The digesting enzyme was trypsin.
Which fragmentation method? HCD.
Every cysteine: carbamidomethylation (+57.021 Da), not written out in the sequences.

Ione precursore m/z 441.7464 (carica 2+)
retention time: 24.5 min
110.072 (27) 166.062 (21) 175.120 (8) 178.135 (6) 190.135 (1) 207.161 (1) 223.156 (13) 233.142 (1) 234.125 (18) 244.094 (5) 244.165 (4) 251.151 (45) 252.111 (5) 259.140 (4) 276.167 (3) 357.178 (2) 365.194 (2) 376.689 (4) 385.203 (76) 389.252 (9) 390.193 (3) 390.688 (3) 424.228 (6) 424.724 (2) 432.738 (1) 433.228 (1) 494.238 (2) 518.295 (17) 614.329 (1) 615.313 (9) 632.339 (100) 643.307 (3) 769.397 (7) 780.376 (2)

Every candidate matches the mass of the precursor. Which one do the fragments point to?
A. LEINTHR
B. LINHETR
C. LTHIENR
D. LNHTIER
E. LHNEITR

Pick E, LHNEITR. Matched fragment ions of the b and y series: 3 for A, 4 for B, 4 for C, 5 for D and 10 for E.

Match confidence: 99%
Explained peaks: y1 175.120, y2 276.167, y3 389.252, y4 518.295, y5 632.339, y6 769.397, y6^2+ 385.203, b2 251.151, b3 365.194, b4 494.238, y2-NH3 259.140, y5-H2O 614.329, y5-NH3 615.313, y6-NH3^2+ 376.689, b2-H2O 233.142, a2 223.156, p-H2O^2+ 432.738, p-NH3^2+ 433.228, internal NE 244.094, internal HN 252.111, internal NEI 357.178, Imm-H 110.072